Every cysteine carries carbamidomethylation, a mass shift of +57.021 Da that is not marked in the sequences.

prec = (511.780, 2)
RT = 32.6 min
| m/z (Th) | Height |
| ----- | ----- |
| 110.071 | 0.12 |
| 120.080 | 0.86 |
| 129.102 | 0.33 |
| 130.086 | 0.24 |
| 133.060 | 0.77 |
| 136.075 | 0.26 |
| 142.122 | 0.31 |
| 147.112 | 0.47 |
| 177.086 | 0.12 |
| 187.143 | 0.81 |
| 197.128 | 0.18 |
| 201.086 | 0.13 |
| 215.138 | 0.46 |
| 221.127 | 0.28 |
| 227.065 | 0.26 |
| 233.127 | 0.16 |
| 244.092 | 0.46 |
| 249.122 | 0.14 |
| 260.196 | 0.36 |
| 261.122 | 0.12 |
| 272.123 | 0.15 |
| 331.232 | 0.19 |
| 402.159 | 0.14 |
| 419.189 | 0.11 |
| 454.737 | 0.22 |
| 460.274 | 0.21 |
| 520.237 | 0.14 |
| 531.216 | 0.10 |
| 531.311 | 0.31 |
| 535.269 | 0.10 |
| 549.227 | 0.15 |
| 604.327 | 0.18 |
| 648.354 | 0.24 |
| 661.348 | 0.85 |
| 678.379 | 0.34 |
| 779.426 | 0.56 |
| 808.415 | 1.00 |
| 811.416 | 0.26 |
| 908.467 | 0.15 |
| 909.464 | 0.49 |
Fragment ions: y1 at 147.11, y2 at 260.20, y4 at 460.27, y6 at 604.33, y7 at 661.35, y8 at 808.42, y9 at 909.46, b2 at 215.14, y1-H2O at 129.10, y1-NH3 at 130.09, b2-H2O at 197.13, a2 at 187.14, int(AE) at 201.09, int(TF-CO) at 221.13, int(TF) at 249.12, Imm-F at 120.08
Candidates:
1) ITFGGSAEIK (confidence 99%)
Mods: none | Chemical formula: C46H75N11O15 | Bonds covered: 7 of 9 | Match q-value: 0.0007 | Protein: Ganglioside GM2 activator-like (LOC116307943, A0A6P8J8N3) | Location: 52-61 | Order taken from the database: G5-S6, A7-E8

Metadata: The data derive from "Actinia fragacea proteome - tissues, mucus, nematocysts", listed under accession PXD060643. Biological source: Actinia fragacea. Cleavage enzyme: trypsin. The instrument used was Q Exactive HF.